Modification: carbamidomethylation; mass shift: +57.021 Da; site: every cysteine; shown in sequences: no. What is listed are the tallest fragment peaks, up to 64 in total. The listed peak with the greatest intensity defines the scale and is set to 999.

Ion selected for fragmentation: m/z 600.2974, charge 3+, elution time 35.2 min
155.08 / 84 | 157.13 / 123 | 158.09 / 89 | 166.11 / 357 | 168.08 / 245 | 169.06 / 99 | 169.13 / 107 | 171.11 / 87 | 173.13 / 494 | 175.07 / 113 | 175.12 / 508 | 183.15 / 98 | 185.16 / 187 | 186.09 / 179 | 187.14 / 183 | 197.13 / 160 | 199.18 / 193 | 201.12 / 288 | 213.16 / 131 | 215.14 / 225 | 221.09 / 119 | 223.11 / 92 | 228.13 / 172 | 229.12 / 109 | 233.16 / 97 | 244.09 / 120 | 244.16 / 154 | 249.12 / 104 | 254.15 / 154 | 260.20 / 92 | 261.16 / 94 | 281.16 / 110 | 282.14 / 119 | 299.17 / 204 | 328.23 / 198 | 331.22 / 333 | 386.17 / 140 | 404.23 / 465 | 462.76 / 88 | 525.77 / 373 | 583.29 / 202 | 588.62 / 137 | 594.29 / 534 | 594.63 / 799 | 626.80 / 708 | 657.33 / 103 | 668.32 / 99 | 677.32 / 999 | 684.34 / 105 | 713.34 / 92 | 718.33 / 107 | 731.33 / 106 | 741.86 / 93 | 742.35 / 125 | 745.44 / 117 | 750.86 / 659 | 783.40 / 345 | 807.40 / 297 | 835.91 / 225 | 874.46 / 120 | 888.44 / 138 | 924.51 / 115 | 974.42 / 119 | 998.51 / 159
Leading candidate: QGLFTSDQDLFTDRR
Confidence: 0.99
Elemental formula: C77H119N23O27
Calculated mass: 1797.8646 Da
Mass error: +3.2 ppm
Cleavages seen: 10 of 14
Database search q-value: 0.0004
Residues the ladder does not order: Q8-D9, L10-D13
Peak identities: 158.09 -> a2 | 166.11 -> y2(2+) | 168.08 -> b2-18 | 169.06 -> b2-17 | 171.11 -> int GL | 175.12 -> y1 | 186.09 -> b2 | 201.12 -> int DL-28 | 229.12 -> int DL | 233.16 -> int LF-28 | 244.09 -> int DQ | 249.12 -> int FT | 261.16 -> int LF | 281.16 -> b3-18 | 282.14 -> b3-17 | 299.17 -> b3 | 331.22 -> y2 | 404.23 -> y6(2+) | 525.77 -> y8(2+) | 583.29 -> y9(2+) | 594.29 -> precursor-18(3+) | 594.63 -> precursor-17(3+) | 626.80 -> y10(2+) | 668.32 -> y11-18(2+) | 677.32 -> y11(2+) | 731.33 -> b7-18 | 741.86 -> y12-18(2+) | 742.35 -> y12-18(2+) 13C | 750.86 -> y12(2+) | 807.40 -> y13(2+) | 835.91 -> y14(2+) | 974.42 -> b9-18

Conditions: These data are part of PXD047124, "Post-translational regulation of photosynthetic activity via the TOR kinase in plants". Sample species: Nicotiana benthamiana. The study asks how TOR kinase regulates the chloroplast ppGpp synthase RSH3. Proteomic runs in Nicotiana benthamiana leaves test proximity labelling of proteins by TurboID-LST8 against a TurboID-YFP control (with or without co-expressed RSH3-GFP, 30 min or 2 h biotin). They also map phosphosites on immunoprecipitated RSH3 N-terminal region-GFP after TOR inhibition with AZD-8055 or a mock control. Recorded for this sample: material: leaf; treatment: AZD-8055 (TOR inhibitor); dose: 10 µM. Protein cleavage by trypsin. MS instrument: Q Exactive | fragmentation: HCD.